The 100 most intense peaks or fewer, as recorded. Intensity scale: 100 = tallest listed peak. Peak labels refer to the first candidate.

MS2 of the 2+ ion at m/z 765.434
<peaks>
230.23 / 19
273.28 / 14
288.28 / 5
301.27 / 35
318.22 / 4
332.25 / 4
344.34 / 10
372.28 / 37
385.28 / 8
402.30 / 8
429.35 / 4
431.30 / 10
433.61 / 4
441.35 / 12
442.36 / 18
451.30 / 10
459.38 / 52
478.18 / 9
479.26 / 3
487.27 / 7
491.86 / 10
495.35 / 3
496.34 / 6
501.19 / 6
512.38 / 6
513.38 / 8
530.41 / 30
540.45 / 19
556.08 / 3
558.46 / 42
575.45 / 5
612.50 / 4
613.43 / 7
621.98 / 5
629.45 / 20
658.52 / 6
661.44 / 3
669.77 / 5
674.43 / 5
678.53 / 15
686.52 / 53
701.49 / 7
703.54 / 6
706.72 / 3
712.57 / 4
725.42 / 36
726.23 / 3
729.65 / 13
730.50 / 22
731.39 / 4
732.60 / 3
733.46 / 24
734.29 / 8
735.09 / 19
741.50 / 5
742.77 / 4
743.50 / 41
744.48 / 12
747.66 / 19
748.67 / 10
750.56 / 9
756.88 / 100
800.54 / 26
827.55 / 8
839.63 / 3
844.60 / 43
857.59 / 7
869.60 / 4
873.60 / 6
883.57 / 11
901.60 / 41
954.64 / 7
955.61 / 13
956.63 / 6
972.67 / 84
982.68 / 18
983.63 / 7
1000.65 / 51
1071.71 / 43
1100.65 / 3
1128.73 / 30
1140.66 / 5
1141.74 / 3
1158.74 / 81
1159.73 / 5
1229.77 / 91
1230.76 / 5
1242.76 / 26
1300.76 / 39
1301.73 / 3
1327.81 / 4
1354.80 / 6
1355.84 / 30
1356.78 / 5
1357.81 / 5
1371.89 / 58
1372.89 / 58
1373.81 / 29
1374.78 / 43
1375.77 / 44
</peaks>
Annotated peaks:
y2 288.28
y3 402.30
y4 530.41
y5 629.45
y6 730.50
y7 844.60
y8 972.67
y9 1071.71
y10 1158.74
y11 1229.77
b1 301.27
b2 372.28
b3 459.38
b4 558.46
b5 686.52
b6 800.54
b7 901.60
b8 1000.65
b9 1128.73
b10 1242.76
b11 1355.84
y3-NH3 385.28
y4-H2O 512.38
y4-NH3 513.38
y5-NH3 612.50
y6-H2O 712.57
y7-NH3 827.55
y8-H2O 954.64
y8-NH3 955.61
y10-H2O 1140.66
b3-H2O 441.35
b3-NH3 442.36
b4-H2O 540.45
b7-H2O 883.57
b8-H2O 982.68
a1 273.28
a2 344.34
a3 431.30
a5 658.52
a7 873.60
a11 1327.81
parent-H2O^2 756.88
y6 isotope 731.39
y8-NH3 isotope 956.63
y10 isotope 1159.73
y11 isotope 1230.76
b11 isotope 1356.78
Matches:
- (tmt)-AASVQNTVQNLR	0.99
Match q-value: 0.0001
From protein: Sentrin-specific protease 7 (SENP7, Q9BQF6)
Position in protein: 943-954
Observed mass: 1528.853 Da

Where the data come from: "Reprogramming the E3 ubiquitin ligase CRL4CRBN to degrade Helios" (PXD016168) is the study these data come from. This one is from Homo sapiens. Sample conditions: run type: fraction series; strain: Jurkat; material: cells; health: T-cell acute lymphoblastic leukemia cell line; time: 4 hours; tmt channels: vehicle (DMSO) x3, ALV1 1 µM, ALV2 1 µM; fraction: 17. Proteins were digested with trypsin. Fragmentation: CID; instrument: Orbitrap Fusion Lumos. Low-resolution MS/MS; allow 0.5 m/z on fragment masses.